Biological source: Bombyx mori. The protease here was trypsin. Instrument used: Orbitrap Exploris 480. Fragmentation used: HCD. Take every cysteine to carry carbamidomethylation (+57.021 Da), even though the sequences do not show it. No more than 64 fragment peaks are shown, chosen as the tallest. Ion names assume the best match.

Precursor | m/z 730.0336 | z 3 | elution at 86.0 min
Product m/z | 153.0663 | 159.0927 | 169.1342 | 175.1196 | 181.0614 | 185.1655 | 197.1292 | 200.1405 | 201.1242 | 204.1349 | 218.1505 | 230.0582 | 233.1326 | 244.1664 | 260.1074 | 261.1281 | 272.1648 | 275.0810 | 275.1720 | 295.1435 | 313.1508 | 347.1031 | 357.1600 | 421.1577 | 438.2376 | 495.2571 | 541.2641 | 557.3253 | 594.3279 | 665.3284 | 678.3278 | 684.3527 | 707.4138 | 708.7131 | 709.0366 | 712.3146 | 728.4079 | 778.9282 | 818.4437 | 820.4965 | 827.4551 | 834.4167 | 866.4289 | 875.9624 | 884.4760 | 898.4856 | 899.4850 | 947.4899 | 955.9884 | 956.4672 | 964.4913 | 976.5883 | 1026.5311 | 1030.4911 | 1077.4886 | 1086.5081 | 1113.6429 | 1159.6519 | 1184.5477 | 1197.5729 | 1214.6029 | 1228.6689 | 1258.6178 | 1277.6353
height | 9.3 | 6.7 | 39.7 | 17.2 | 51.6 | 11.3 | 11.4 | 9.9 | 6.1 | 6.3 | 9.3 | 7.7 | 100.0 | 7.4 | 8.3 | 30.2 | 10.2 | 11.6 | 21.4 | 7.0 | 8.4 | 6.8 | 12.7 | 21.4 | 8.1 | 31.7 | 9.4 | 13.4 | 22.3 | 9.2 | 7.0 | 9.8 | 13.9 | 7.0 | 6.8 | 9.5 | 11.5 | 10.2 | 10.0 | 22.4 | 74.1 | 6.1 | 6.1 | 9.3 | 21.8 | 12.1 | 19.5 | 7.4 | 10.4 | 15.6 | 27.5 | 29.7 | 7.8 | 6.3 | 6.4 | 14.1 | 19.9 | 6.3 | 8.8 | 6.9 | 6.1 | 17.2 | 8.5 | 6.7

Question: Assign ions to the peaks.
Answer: {"197.1292": "b2-CH4SO", "200.1405": "y2-H2O", "201.1242": "y2-NH3", "218.1505": "y2", "233.1326": "a2", "261.1281": "b2", "275.0810": "internal CN", "275.1720": "y3", "295.1435": "internal NPT-H2O", "313.1508": "internal NPT", "357.1600": "b3-CH4SO", "421.1577": "b3", "438.2376": "y4", "495.2571": "y5", "541.2641": "internal PTNLD", "557.3253": "y11²⁺", "594.3279": "y6", "678.3278": "internal PTNLDH", "707.4138": "y7", "728.4079": "y14²⁺", "778.9282": "y15²⁺", "818.4437": "y16-H2O²⁺", "820.4965": "y8", "827.4551": "y16²⁺", "875.9624": "y17-NH3²⁺", "884.4760": "y17²⁺", "955.9884": "y18-NH3²⁺", "964.4913": "y18²⁺", "976.5883": "y10", "1113.6429": "y11", "1228.6689": "y12"}

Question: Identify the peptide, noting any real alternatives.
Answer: M(+15.99)LCNPTNLDHGVLIVGYGAK
Match confidence: 99%